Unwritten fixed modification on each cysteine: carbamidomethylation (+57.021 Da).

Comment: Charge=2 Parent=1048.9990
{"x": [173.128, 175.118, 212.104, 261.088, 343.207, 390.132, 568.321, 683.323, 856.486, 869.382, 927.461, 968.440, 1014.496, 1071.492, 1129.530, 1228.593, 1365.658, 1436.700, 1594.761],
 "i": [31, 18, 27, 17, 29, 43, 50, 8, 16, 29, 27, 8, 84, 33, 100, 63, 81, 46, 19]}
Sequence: MEELSAAHVDSPFDFVFR
Assignment confidence: 90%
Modifications: none
Elemental formula: C95H137N23O29S
Calculated monoisotopic mass: 2095.9673 Da
Explained intensity: 81%
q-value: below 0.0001
From protein: Probable ATP-binding protein YheS (yheS, Q88RD6)
Residues: 286-303
Organism: Pseudomonas putida
Measured neutral mass: 2095.983 Da
Order not shown by the fragments: M1-E2, S5-A6, P12-D14, F15-F17
Matched peaks:
y1 175.118
b2 261.088
b3 390.132
y4 568.321
y11++ 683.323
b8 869.382
y7 927.461
b9 968.440
y8 1014.496
y9 1129.530
y10 1228.593
y11 1365.658
y12 1436.700
y14 1594.761

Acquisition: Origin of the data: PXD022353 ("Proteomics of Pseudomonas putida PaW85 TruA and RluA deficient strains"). Taxonomy: Pseudomonas putida KT2440. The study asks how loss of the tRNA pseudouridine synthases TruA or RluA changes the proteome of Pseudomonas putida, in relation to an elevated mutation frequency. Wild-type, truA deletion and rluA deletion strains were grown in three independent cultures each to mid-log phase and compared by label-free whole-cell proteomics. Sample details: strain: PaW85 (KT2440 isogenic); material: whole cells; genotype: truA deletion; medium: M9 glucose + casamino acids; time: mid-log phase. Proteins were digested with trypsin. Instrument | LTQ Orbitrap XL.